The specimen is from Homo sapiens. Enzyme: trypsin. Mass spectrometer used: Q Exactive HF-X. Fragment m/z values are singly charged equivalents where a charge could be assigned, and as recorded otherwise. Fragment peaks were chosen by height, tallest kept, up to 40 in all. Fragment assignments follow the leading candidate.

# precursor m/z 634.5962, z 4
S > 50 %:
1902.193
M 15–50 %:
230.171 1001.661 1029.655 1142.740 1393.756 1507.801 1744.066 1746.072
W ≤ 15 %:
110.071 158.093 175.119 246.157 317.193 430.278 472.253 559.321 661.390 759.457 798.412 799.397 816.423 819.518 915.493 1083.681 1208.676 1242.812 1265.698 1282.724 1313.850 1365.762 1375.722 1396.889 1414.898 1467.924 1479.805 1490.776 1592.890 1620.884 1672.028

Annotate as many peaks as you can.
- 110.07: immonium H
- 158.09: y1-NH3
- 175.12: y1
- 230.17: tag ion
- 246.16: y2
- 317.19: y3
- 430.28: y4
- 559.32: y5
- 798.41: y7-H2O
- 799.40: y7-NH3
- 816.42: y7
- 915.49: y8
- 1208.68: b9
- 1265.70: b10
- 1365.76: a11
- 1393.76: b11
- 1479.81: a12
- 1490.78: b12-NH3
- 1507.80: b12
- 1592.89: a13
- 1620.88: b13

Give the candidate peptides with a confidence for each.
[TMT6plex]-FAGAHLRPEGQNLVQEELAAR
Probability correct: 99%

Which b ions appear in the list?
b9, b10, b11, b12 and b13.

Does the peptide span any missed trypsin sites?
There are none.

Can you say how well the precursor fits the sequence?
The calculated m/z equals 634.5962; accordingly, the error equals 0.0 ppm.

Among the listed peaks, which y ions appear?
y1, y2, y3, y4, y5, y7 and y8.